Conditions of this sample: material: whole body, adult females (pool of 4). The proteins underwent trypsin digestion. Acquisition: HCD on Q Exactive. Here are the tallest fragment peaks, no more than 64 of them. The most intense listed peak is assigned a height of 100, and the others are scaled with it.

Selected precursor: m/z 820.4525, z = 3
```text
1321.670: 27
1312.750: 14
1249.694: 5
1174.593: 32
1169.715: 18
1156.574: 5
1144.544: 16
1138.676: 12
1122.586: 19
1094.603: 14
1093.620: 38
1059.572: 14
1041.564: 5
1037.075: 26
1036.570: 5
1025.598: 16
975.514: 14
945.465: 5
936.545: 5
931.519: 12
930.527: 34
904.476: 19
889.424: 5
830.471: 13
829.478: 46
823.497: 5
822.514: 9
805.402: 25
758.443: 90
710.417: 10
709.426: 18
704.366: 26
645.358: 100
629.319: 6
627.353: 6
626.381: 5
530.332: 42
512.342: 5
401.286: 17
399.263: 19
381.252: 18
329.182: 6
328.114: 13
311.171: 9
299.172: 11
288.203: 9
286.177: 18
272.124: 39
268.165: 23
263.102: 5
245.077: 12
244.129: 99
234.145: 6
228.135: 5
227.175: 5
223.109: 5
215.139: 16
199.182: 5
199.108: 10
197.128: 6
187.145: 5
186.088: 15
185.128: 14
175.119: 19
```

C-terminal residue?
Arginine, R.

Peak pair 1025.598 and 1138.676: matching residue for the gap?
They sit 113.078 apart, and that matches leucine or isoleucine (L/I) (residue mass 113.084).

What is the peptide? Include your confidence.
IATILNTIGQLFDETALN[Deamidated]ELIR (prob. 99%)

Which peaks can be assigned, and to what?
y5 = 645.358 | y6 = 758.443 | y7 = 829.478 | y4 = 530.332 | y8 = 930.527 | y10 = 1174.593 | y11 = 1321.670 | b3-18 = 268.165 | y1 = 175.119 | b4 = 399.263 | b7-18 = 709.426 | b3 = 286.177 | b4-18 = 381.252 | y3 = 401.286 | b10 = 1025.598 | internal TI = 215.139 | internal GQ = 186.088 | y9 = 1059.572 | b2 = 185.128 | internal DE = 245.077 | b11 = 1138.676 | internal IGQ = 299.172 | b7-17 = 710.417 | internal LNT-18 = 311.171 | b8-18 = 822.514 | y2 = 288.203 | y5-18 = 627.353 | internal LNT = 329.182 | internal TI-18 = 197.128 | internal LN = 228.135 | b8-17 = 823.497 | internal FD = 263.102 | internal TI-28 = 187.145 | y10-18 = 1156.574 | internal IL = 227.175 | internal IL-28 = 199.182 | y9-18 = 1041.564 | b6 = 626.381 | b5 = 512.342

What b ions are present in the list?
b2, b3, b4, b5, b6, b10 and b11.